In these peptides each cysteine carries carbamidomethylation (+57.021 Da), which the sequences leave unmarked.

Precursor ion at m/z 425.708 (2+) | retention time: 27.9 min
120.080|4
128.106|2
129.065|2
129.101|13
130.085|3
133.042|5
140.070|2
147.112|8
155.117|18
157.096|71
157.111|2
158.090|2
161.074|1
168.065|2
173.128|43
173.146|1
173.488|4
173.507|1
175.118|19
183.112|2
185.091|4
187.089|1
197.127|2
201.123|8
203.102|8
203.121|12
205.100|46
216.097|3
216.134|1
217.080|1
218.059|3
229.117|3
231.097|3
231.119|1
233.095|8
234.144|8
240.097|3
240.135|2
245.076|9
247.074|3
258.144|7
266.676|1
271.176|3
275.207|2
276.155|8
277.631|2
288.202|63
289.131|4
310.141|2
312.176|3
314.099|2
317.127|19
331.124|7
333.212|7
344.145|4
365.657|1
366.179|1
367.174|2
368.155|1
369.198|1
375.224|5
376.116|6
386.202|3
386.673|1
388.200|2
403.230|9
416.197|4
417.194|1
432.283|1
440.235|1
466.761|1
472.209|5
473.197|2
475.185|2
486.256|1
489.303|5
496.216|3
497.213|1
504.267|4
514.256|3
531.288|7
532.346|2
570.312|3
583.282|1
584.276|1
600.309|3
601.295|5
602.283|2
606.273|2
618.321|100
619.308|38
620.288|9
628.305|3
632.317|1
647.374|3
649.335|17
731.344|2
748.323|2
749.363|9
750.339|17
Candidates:
- TMSQDLR | very strong
Molecular formula: C33H59N11O13S; Theoretical neutral mass: 849.4015 Da; Bond coverage: 6 of 6; From protein: Rho GTPase-activating protein 25 (Arhgap25, Q8BYW1); Species: Mus musculus; Precursor neutral mass: 849.401 Da; Residues the ladder does not order: none
Matched peaks:
618.321 → y5
288.202 → y2
205.100 → a2
175.118 → y1
749.363 → y6
403.230 → y3
233.095 → b2
531.288 → y4
331.124 → SQD internal
601.295 → y5-NH3
600.309 → y5-H2O
514.256 → y4-NH3
271.176 → y2-NH3
386.202 → y3-NH3
731.344 → y6-H2O
158.090 → y1-NH3
417.194 → p-NH3++
366.179 → y6-H2O++

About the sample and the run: The sample under study is from Mus musculus. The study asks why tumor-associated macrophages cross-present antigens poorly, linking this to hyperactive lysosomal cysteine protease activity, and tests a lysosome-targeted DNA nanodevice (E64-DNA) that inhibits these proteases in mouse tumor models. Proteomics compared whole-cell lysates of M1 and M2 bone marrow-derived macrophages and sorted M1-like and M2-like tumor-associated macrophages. Proteins were digested with trypsin. Instrument: Orbitrap Fusion Lumos; fragmentation: HCD.